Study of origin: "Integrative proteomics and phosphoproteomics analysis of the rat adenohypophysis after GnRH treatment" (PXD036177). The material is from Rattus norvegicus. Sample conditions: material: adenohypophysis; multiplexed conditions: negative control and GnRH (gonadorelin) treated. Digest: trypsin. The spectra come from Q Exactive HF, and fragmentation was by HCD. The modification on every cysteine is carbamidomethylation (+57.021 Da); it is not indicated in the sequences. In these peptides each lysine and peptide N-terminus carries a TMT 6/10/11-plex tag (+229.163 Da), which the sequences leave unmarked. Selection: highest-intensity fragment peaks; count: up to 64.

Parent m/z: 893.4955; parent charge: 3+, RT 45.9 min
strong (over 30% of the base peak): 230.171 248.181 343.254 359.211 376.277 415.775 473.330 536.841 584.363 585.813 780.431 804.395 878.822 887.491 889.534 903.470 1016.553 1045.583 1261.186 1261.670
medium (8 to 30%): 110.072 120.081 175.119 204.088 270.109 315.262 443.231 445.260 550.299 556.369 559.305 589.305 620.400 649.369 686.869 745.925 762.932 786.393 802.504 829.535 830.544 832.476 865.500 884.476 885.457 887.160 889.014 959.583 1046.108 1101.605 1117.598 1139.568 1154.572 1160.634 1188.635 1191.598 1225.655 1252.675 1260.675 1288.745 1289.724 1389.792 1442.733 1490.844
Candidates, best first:
1. ETEGGTVLTATTSELEAINKR (0.99)
Formula: C108[13C]8H198N28[15N]2O41 | Bonds covered: 13 of 20 | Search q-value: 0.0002
Peak annotations:
- y1, 175.119
- cleaved tag, 230.171
- b1, 359.211
- y5^2, 415.775
- y7^2, 536.841
- b3, 589.305
- y11^2, 745.925
- b6, 804.395
- y5, 830.544
- b7-18, 885.457
- p-18^3, 887.491
- b7, 903.470
- y6, 959.583
- b8, 1016.553
- y18^2, 1045.583
- y19-17^2, 1101.605
- b9, 1117.598
- y20^2, 1160.634
- b10, 1188.635
- b20^2, 1252.675
- y9, 1288.745
- y10, 1389.792
- y11, 1490.844